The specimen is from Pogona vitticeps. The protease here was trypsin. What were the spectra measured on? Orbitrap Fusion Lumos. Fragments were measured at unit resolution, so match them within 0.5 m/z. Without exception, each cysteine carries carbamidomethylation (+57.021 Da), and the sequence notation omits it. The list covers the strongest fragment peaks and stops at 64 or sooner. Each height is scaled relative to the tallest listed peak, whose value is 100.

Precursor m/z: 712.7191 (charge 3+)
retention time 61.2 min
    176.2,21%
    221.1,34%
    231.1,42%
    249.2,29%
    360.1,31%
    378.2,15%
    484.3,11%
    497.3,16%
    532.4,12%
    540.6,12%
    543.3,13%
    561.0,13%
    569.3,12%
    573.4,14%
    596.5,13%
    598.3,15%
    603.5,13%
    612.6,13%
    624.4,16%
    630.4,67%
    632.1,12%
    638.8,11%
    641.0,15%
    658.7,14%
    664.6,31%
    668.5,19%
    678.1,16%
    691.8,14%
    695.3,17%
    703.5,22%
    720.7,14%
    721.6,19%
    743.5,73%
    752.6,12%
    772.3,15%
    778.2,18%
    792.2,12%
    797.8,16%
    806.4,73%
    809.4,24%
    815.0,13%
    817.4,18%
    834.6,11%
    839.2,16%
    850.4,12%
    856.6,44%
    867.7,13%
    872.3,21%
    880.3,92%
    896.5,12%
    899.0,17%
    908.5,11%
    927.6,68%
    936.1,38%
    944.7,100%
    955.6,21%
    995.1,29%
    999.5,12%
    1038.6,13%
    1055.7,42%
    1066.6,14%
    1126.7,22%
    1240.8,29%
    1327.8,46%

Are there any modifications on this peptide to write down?
Modifications to report: none.

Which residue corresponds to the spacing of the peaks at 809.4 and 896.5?
Gap of 87.1 observed, consistent with residue mass 87.0 for serine (S).

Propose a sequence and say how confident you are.
FTEFGNLSNAQAILGNAKIK
Posterior probability: 99%

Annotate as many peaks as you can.
a2 at 221.1 | b2-18 at 231.1 | b2 at 249.2 | b3-18 at 360.1 | b3 at 378.2 | a4 at 497.3 | y5 at 573.4 | b11-18(2+) at 596.5 | y6 at 630.4 | b12(2+) at 641.0 | y13(2+) at 664.6 | y7 at 743.5 | y15(2+) at 778.2 | y16(2+) at 806.4 | b7 at 809.4 | y8 at 856.6 | y17(2+) at 880.3 | b8 at 896.5 | y9 at 927.6 | y18(2+) at 944.7 | y19(2+) at 995.1 | y10-17 at 1038.6 | y10 at 1055.7 | y11 at 1126.7 | y12 at 1240.8 | y13 at 1327.8

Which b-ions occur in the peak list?
b2, b3, b7, b8 and b12.

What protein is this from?
Hemoglobin subunit beta-1-like (LOC110078124, A0A6J0TGC1), residues 43 to 62.

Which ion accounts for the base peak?
The ion y18(2+) gives the peak at m/z 944.7; it corresponds to the last 18 residues (EFGNLSNAQAILGNAKIK), charge 2+.

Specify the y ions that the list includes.
y5, y6, y7, y8, y9, y10, y11, y12, y13, y15, y16, y17, y18 and y19.